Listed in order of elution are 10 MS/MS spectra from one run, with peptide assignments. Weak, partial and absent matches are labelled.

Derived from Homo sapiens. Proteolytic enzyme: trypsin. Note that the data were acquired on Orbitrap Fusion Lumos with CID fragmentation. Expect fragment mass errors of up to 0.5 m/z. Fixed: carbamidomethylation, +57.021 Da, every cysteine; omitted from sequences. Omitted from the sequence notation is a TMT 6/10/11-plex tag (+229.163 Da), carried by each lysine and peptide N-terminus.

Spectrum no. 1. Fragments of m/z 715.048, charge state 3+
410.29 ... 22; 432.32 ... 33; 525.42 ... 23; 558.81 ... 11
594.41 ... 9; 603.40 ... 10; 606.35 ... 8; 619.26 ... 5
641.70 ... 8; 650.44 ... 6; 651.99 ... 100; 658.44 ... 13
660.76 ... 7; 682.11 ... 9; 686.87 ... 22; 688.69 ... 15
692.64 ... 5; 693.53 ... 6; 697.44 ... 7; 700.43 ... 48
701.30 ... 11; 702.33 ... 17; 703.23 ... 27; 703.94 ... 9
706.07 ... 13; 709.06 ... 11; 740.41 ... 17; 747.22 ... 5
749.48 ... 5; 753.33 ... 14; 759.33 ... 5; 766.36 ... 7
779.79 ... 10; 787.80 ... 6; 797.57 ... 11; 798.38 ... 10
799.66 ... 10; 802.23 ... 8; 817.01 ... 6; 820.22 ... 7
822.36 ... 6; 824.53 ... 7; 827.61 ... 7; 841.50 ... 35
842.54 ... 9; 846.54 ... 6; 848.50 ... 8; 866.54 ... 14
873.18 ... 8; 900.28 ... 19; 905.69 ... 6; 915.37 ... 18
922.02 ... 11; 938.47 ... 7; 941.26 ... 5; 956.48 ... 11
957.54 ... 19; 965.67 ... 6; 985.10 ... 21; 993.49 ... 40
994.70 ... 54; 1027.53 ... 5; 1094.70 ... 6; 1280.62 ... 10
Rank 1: AFTGFIVEADTPGIQIGR with a sodium ion in place of a proton (+21.982 Da) (unlocalised), 0.90
Protein: Medium-chain specific acyl-CoA dehydrogenase, mitochondrial (ACADM, P11310)
Neutral mass: 2142.122 Da
Fragment matches: 651.99 = b10 2+, 841.50 = y8, 686.87 = y13-H2O 2+, 985.10 = b17 2+, 900.28 = b15 2+, 702.33 = b11 2+, 740.41 = y7, 753.33 = b5, 866.54 = b6, 709.06 = precursor-H2O 3+, 922.02 = y17 2+, 956.48 = y9 or b16 2+, 779.79 = b13 2+, 842.54 = y8 isotope, 594.41 = b9 2+, 848.50 = y16 2+ or b6-H2O, 606.35 = b4, 824.53 = y8-NH3, 938.47 = y9-H2O, 965.67 = b7, 693.53 = b11-H2O 2+, 1027.53 = y10

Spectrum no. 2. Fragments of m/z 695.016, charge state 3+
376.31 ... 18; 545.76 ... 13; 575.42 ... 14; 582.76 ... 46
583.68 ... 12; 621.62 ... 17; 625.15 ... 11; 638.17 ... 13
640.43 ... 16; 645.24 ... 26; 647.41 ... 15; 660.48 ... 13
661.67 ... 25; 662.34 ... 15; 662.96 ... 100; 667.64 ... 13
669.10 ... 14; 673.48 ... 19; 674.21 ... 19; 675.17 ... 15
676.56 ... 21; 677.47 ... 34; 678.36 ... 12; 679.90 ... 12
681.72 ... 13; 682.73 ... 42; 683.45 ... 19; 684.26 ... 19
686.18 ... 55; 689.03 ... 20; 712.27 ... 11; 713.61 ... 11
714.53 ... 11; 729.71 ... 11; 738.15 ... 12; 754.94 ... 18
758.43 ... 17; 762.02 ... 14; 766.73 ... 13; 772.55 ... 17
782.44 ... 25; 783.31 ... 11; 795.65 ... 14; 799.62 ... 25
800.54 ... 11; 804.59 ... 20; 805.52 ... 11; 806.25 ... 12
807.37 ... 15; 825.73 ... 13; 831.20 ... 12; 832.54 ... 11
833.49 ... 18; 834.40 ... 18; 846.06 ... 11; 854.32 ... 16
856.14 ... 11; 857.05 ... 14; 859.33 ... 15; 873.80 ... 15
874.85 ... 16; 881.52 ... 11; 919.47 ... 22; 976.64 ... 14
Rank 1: WPYQN[+0.9840]GFTFHTWLR, 0.98
Backbone bonds with an ion: 6 of 13
Protein: Lipopolysaccharide-responsive and beige-like anchor protein (LRBA, P50851)
Neutral mass: 2082.026 Da
Residues whose order the peaks leave open: W1-Y3, F7-F9, T11-R14
Fragment matches: 686.18 = b9 2+, 582.76 = y9 2+, 677.47 = b9-H2O 2+, 919.47 = b5, 676.56 = b3, 804.59 = b4, 754.94 = b10 2+, 640.43 = y10 2+, 976.64 = b6, 575.42 = y4

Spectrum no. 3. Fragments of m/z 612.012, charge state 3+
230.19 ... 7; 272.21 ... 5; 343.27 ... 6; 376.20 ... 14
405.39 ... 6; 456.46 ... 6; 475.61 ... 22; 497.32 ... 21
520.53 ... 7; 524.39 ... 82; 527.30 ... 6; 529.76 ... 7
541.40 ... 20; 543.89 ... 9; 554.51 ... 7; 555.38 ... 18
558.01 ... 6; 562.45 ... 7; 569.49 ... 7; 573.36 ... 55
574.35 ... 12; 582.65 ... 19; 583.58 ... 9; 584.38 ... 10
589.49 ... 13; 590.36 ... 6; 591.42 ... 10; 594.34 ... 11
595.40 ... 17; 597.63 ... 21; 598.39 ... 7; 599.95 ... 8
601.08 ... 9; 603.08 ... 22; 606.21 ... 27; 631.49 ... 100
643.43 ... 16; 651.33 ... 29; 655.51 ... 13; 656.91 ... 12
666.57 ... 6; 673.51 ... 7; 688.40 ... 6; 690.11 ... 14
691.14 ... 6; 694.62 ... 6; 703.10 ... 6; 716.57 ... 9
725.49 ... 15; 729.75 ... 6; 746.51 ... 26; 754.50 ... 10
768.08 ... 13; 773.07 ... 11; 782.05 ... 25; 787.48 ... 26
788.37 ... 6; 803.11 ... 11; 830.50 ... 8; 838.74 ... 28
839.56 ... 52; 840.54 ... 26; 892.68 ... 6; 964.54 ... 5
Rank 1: ILAQVVGDVDTSLPR + a sodium ion in place of a proton (+21.982 Da) (site open), 0.90
Protein: 116 kDa U5 small nuclear ribonucleoprotein component (EFTUD2, Q15029)
Neutral mass: 1833.014 Da
Fragment matches: 631.49 = b10 2+, 573.36 = y5, 606.21 = precursor-H2O 3+, 746.51 = y14 2+, 782.05 = b13 2+, 555.38 = y5-H2O, 725.49 = b12 2+, 690.11 = y13 2+, 655.51 = b4, 574.35 = y5 isotope, 773.07 = b13-H2O 2+, 754.50 = b5, 716.57 = b12-H2O 2+, 830.50 = b14 2+, 527.30 = b3, 892.68 = b7-H2O, 343.27 = b1, 456.46 = b2, 405.39 = y7 2+, 272.21 = y2

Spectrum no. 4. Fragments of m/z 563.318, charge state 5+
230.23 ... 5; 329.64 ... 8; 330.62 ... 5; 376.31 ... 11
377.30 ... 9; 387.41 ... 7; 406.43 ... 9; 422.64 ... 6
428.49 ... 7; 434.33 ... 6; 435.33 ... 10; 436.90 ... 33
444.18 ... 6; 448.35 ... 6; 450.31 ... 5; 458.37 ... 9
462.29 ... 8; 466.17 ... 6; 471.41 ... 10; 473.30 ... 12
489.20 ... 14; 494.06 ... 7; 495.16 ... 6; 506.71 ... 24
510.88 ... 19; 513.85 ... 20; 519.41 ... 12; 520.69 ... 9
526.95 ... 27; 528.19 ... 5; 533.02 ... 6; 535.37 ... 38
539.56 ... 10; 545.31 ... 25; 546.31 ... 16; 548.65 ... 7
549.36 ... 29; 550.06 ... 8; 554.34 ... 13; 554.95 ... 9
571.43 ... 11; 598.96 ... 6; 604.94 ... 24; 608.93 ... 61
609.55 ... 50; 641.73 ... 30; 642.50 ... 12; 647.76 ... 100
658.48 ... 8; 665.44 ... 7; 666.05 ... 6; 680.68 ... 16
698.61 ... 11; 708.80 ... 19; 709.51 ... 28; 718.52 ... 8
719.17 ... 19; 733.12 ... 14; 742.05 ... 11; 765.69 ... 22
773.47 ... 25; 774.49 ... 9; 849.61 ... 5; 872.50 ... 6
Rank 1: VELSDVQNPAISITENVLHFK with an M+1 precursor, 0.99
Backbone bonds with an ion: 10 of 20
Protein: Very-long-chain (3R)-3-hydroxyacyl-CoA dehydratase 3 (HACD3, Q9P035)
Neutral mass: 2811.554 Da (M+1 peak)
Residues whose order the peaks leave open: V1-E2, D5-V6, N8-A10, T14-F20
Fragment matches: 647.76 = y15 3+, 608.93 = y8 2+, 436.90 = y5 2+ or b6 2+, 641.73 = b10 2+, 773.47 = y4 or b5, 604.94 = y14 3+, 765.69 = y11 2+, 708.80 = y10 2+, 510.88 = y11 3+, 733.12 = b12-H2O 2+, 571.43 = b3, 698.61 = b11 2+, 376.31 = y1, 458.37 = b2, 658.48 = b4, 665.44 = y9 2+

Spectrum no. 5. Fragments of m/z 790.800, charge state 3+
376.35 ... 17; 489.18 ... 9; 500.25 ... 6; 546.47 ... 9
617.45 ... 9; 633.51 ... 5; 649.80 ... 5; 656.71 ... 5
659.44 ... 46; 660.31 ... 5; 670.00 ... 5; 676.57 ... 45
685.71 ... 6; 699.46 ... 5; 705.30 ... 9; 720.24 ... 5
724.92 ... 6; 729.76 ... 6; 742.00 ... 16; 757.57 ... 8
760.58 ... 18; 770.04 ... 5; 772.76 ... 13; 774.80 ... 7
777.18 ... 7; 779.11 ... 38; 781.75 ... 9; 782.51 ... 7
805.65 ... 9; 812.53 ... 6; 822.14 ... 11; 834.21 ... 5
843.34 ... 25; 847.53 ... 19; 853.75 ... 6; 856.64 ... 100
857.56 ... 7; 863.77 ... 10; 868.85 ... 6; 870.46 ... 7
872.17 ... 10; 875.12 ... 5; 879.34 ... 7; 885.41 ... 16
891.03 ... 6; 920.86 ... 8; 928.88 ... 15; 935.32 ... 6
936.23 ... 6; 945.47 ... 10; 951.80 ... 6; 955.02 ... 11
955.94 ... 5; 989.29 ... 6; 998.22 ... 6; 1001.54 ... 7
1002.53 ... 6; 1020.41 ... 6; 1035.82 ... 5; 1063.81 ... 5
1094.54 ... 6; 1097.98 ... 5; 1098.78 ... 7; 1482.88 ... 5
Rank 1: DLN[+0.9840]GILLLDTALQTPVSK, 0.80 or none of these, 0.20
Neutral mass: 2369.378 Da
Fragment matches: 856.64 = b6 or b14 2+, 659.44 = y4, 676.57 = b11-H2O 2+, 847.53 = b14-H2O 2+, 760.58 = y5, 376.35 = y1, 742.00 = b12 2+, 955.02 = b16 2+, 945.47 = b16-H2O 2+, 1001.54 = y7, 685.71 = b11 2+, 998.22 = b17 2+, 989.29 = b17-H2O 2+, 660.31 = y4 isotope, 1482.88 = b12

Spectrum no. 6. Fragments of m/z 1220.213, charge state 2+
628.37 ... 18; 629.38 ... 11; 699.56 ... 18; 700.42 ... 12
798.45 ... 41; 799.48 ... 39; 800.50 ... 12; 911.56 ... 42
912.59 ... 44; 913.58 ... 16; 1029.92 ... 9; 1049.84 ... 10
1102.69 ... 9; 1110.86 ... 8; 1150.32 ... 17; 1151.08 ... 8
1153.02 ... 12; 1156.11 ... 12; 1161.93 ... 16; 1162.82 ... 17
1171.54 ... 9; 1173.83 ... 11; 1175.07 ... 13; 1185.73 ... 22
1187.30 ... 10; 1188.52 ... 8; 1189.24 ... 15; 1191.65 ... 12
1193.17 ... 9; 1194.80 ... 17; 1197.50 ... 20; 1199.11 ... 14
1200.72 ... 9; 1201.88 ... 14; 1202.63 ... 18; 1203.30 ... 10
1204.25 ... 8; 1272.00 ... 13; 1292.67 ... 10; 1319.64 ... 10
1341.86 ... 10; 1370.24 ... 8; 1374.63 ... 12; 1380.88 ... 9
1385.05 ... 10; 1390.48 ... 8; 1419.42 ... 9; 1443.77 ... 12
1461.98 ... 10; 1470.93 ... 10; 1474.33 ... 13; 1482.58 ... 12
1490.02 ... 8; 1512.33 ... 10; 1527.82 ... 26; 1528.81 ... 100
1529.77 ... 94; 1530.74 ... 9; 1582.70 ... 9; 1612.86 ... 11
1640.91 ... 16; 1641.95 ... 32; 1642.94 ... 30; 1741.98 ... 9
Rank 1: VLGEAVLPFSPALAEVTLGIGR with an M+1 precursor, 0.60 or none of these, 0.40
Neutral mass: 2438.411 Da (M+1 peak)
Fragment matches: 911.56 = b7, 798.45 = b6, 1527.82 = y15, 628.37 = b4, 1640.91 = y16

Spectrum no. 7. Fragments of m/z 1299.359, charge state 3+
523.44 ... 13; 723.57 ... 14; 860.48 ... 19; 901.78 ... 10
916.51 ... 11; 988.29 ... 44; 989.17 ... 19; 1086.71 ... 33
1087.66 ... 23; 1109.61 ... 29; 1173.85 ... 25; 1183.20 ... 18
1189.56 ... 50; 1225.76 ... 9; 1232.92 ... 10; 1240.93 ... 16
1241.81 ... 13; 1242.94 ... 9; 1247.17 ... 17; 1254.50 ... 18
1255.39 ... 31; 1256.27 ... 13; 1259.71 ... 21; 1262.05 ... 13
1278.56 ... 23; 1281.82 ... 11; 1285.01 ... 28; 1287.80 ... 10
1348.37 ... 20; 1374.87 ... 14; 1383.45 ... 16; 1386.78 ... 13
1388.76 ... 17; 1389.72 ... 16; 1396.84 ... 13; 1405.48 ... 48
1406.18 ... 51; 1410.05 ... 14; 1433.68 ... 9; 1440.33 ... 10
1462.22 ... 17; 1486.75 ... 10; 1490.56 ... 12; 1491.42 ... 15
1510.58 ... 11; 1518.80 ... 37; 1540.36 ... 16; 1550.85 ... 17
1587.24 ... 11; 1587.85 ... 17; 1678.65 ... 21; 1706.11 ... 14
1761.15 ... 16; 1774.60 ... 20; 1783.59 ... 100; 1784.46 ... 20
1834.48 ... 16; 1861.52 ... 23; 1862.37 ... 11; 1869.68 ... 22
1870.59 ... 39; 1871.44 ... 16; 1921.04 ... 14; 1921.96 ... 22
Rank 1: TPAGNFVTLEEGKGDLEEYGQ[+0.9840]DLLHTVFK, 0.45 or none of these, 0.55
Neutral mass: 3895.055 Da
Fragment matches: 1783.59 = y28 2+, 1406.18 = b22 2+, 1189.56 = y28 3+, 988.29 = b15 2+, 1518.80 = b24 2+, 1086.71 = y7, 1255.39 = b19 2+, 1173.85 = b18 2+, 1087.66 = y7 isotope, 1921.96 = y14, 1259.71 = b10, 1774.60 = y28-H2O 2+, 1348.37 = b21 2+, 860.48 = y5, 1462.22 = b23 2+, 1550.85 = y11, 1388.76 = b11, 1540.36 = y23 2+, 1389.72 = b11 isotope, 1761.15 = b28 2+, 723.57 = y4, 1374.87 = y20-H2O 2+, 1396.84 = b22-H2O 2+, 523.44 = y2, 916.51 = b7, 1587.24 = b25 2+, 1440.33 = y21 2+

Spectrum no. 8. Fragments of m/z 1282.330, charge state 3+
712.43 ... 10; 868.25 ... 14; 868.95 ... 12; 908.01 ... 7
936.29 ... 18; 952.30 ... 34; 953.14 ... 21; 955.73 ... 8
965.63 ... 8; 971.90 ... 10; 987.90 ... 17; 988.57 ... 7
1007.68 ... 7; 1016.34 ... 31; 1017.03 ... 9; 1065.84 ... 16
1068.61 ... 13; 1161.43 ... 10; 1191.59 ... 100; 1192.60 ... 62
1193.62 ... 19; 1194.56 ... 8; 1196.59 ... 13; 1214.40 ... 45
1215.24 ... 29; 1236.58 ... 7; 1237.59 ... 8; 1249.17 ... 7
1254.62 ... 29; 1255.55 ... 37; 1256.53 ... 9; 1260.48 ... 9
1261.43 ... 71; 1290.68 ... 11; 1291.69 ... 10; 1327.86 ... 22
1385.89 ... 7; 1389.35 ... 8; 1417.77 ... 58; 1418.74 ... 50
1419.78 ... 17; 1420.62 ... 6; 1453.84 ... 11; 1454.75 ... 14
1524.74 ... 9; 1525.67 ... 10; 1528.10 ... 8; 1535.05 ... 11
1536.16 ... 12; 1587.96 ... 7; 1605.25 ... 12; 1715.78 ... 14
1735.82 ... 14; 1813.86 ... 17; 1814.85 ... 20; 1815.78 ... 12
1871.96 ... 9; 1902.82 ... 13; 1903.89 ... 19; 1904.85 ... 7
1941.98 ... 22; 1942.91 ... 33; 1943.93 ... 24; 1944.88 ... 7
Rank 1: YAVFSTGLWYPAEVGAPAPLAYVPEFN[+0.9840]SLLTDR, 0.60 or YAVFSTGLWYPAEVGAPAPLAYVPEFNSLLTDR with an M+1 precursor, 0.30
Protein: 2-hydroxyacylsphingosine 1-beta-galactosyltransferase (UGT8, Q16880)
Neutral mass: 3843.968 Da
Fragment matches for the first candidate: 1417.77 = b10, 1418.74 = b10 isotope, 1214.40 = y23 2+, 952.30 = y17 2+, 1016.34 = y19 2+, 1254.62 = b9, 1941.98 = b16, 1814.85 = b14 isotope, 1903.89 = y17, 1813.86 = b14, 987.90 = y18 2+, 1065.84 = y20 2+, 1735.82 = y15, 1454.75 = y12, 1196.59 = b21 2+, 1068.61 = b8, 1525.67 = y13, 971.90 = b16 2+, 1524.74 = y28 2+, 1389.35 = y25 2+, 1237.59 = b9-NH3, 1007.68 = y19-H2O 2+, 1904.85 = y17 isotope, 1236.58 = b9-H2O

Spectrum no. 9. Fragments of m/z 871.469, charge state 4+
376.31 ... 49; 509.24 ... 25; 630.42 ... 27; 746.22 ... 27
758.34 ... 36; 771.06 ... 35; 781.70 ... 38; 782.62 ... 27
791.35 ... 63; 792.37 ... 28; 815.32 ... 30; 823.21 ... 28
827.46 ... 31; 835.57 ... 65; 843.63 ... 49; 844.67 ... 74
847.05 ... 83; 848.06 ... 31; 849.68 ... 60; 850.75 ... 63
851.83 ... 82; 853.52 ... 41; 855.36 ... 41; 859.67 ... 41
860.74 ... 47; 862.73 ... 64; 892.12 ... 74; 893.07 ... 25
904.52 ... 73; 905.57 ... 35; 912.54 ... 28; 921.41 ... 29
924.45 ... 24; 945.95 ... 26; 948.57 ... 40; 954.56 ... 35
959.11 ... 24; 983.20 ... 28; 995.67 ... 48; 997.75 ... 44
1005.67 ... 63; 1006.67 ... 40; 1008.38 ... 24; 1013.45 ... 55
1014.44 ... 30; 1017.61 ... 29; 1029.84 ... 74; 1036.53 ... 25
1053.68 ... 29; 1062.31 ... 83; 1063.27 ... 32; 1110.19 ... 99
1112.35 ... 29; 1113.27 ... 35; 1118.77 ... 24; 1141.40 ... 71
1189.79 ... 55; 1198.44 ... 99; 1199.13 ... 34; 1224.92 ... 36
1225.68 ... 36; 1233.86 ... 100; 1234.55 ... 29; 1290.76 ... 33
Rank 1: N[+0.9840]SVMELIANGTLNILEEENHIKDALSR, 0.95
Backbone bonds with an ion: 11 of 26
Protein: Exportin-5 (XPO5, Q9HAV4)
Neutral mass: 3481.847 Da
Residues whose order the peaks leave open: N1-E5, L15-E17, E18-R27
Fragment matches: 1233.86 = y20 2+, 1198.44 = y19 2+, 1062.31 = y16 2+, 892.12 = y13 2+, 904.52 = b6, 1141.40 = y18 2+, 1005.67 = y15 2+, 791.35 = b5, 860.74 = y21 3+, 948.57 = y14 2+, 905.57 = b6 isotope, 1017.61 = b7, 792.37 = b5 isotope, 823.21 = y20 3+, 630.42 = b10 2+, 1036.53 = b17 2+, 509.24 = b7 2+

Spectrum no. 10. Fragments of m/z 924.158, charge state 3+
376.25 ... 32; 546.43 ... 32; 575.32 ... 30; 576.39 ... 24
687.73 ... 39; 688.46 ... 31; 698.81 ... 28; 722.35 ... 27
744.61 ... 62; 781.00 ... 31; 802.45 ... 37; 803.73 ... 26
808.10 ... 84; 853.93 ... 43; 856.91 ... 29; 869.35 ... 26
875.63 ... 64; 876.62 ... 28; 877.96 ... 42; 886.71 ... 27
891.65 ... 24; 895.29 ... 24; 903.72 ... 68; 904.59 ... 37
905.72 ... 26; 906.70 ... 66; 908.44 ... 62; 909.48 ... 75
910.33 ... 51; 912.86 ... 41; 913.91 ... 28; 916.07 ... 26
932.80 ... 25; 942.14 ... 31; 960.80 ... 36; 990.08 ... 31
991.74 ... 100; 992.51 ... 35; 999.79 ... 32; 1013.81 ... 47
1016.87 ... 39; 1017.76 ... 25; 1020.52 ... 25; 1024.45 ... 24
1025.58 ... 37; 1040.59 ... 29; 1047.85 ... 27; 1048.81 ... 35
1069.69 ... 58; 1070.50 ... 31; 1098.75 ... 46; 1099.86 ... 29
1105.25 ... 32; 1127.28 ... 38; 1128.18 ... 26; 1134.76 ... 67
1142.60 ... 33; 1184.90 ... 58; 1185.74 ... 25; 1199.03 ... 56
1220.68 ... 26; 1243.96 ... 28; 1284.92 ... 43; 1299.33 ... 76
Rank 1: GLPYAATIEDILDFLGEFATDIR with an M+1 precursor, 0.80 or none of these, 0.20
Neutral mass: 2769.452 Da (M+1 peak)
Fragment matches: 903.72 = b7, 908.44 = y8, 1016.87 = b8, 687.73 = b11 2+, 904.59 = b7 isotope, 802.45 = b6, 575.32 = y5, 698.81 = y12 2+, 722.35 = y6, 1017.76 = b8 isotope, 1020.52 = y18 2+, 891.65 = y8-NH3